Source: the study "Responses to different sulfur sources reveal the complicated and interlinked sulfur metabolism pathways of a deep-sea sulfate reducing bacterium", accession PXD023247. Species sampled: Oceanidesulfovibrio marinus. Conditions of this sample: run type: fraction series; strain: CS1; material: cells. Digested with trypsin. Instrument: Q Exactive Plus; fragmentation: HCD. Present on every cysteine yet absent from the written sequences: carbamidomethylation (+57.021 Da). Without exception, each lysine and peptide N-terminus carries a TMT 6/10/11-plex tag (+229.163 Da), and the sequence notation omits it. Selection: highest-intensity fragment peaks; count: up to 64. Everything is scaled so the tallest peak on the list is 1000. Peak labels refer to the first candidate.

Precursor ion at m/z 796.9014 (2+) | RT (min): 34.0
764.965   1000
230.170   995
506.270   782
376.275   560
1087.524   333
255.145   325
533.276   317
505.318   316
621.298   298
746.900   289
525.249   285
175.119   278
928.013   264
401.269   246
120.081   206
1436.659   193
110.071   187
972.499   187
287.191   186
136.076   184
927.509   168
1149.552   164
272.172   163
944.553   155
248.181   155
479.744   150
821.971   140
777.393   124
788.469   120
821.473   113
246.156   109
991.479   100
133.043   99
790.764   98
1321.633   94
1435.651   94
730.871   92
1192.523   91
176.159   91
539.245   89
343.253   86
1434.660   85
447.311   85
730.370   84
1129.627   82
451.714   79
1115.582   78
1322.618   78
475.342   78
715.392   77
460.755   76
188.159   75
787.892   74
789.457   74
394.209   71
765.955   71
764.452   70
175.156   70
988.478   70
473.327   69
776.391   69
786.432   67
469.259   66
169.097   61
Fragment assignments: 175.119 = y1, 272.172 = y2, 506.270 = y4, 621.298 = y5, 991.479 = y9, 287.191 = b1, 715.392 = b4, 786.432 = b5, 972.499 = b7, 1087.524 = b8, 1321.633 = b10, 255.145 = y2-NH3, 1192.523 = y10-NH3, 787.892 = parent-H2O^2, 136.076 = immonium Y, 230.170 = cleaved tag
Candidate: GPW[+31.9898]LAADDYAPR
Est. probability: 90%
Modifications: dioxidation on W3 | Elemental formula: C69[13C]4H106N17[15N]O22 | Mass error: +3.1 ppm | Share of listed intensity explained: 36% | Bond coverage: 8 of 11 | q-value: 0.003 | Source protein: NAD(P)-dependent oxidoreductase (DQK91_14375, A0A6P1ZEQ8) | Position in protein: 219-230 | Observed mass: 1591.788 Da | Order not shown by the fragments: P2-W3, A6-D7, Y9-A10